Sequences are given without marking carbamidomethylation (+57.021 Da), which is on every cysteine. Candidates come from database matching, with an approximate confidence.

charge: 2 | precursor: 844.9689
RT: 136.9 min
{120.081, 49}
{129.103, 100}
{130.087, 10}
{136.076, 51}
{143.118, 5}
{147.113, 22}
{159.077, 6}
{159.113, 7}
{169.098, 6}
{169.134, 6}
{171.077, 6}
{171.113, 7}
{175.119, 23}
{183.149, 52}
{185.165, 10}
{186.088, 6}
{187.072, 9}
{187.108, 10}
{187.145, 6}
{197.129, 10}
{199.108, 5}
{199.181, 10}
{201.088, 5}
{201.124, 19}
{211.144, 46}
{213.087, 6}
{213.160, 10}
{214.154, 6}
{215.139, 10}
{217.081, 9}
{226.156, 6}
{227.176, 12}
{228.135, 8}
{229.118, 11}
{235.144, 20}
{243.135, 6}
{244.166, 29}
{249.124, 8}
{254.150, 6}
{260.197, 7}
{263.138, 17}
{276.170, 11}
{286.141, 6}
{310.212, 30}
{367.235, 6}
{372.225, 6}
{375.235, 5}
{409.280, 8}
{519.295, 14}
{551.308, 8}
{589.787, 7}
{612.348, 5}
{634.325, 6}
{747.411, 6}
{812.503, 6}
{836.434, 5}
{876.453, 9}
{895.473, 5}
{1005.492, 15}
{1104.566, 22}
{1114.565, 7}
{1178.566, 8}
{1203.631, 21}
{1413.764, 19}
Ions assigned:
147.113 → y1 +K
244.166 → y2 +P
372.225 → y4 +GA
519.295 → y5 +F
634.325 → y6 +D
747.411 → y7 +L
876.453 → y8 +E
1005.492 → y9 +E
1104.566 → y10 +V
1203.631 → y11 +V
1413.764 → y13 +PI
276.170 → b2 +FK
129.103 → y1-H2O
130.087 → y1-NH3
226.156 → y2-H2O
310.212 → int PIV
409.280 → int PIVV
120.081 → immonium F
Call: FKPIVVEELDFGAPK, 99%
Molecular formula: C81H125N17O22; Calculated monoisotopic mass: 1687.9185 Da; Backbone bonds with an ion: 11 of 14; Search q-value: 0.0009; Species: Caenorhabditis elegans; Order not fixed by the main ion series: F1-K2, P3-I4, G12-A13

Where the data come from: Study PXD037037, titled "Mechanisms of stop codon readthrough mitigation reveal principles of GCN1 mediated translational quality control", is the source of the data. Species in the dataset: Caenorhabditis elegans and Homo sapiens. The proteins were cleaved with trypsin. Spectra from Q Exactive HF, fragmentation method HCD.